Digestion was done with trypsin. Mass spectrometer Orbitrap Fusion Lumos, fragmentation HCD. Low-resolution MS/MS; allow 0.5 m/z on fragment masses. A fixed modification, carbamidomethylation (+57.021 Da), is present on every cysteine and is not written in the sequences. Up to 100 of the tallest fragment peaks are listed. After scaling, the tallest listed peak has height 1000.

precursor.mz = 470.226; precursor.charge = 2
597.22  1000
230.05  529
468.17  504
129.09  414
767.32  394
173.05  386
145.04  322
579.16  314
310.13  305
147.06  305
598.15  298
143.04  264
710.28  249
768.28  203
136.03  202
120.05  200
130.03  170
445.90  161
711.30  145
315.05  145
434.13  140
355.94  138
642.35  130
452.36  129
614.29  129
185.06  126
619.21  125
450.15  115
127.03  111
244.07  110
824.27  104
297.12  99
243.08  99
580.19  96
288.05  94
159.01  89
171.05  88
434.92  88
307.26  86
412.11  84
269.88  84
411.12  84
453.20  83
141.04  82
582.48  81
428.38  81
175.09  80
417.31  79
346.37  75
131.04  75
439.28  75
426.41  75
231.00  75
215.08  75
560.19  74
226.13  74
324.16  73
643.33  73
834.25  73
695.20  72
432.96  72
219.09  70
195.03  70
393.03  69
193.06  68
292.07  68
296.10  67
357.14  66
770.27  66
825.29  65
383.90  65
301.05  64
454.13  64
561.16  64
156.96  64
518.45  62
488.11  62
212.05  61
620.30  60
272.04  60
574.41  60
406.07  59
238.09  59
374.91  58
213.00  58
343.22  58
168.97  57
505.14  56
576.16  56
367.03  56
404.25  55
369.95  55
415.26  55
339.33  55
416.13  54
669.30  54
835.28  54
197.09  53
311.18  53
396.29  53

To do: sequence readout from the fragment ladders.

The neutral mass calculated from the precursor m/z 470.226 and charge 2+ is 938.437 Da.

y series, C-terminal residue first, counted from water plus a proton (19.018):
y1 147.06: +128.04 = K/Q
y2 310.13: +163.07 = Y
y3 411.12: +100.99 = T
y4 468.17: +57.05 = G
y5 597.22: +129.05 = E
y6 710.28: +113.06 = L/I
y7 767.32: +57.04 = G
y8 824.27: +56.95 = G
Beyond the last y ion, up to the whole peptide (MH+): 115.17 = D

b ions: N-terminus first, starting mass one proton (1.007):
b2 173.05: +172.04 = maybe A + T, or D + G; order not shown
b3 230.05: +57.00 = G
b4 343.22: +113.17 = L/I

The spectrum is assigned to DGGLEGTYK, calculated mass 938.435 Da. Telling L from I or K from Q takes more than these masses.

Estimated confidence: very high, 99%
Fragment assignments: [(129.09, "y1-H2O"), (136.03, "imm Y"), (145.04, "a2"), (147.06, "y1"), (173.05, "b2"), (212.05, "b3-H2O"), (230.05, "b3"), (292.07, "y2-H2O"), (310.13, "y2"), (343.22, "b4"), (411.12, "y3"), (450.15, "y4-H2O"), (468.17, "y4"), (597.22, "y5"), (598.15, "y5 M+1"), (710.28, "y6"), (711.30, "y6 M+1"), (767.32, "y7"), (768.28, "y7 M+1"), (824.27, "y8"), (825.29, "y8 M+1")]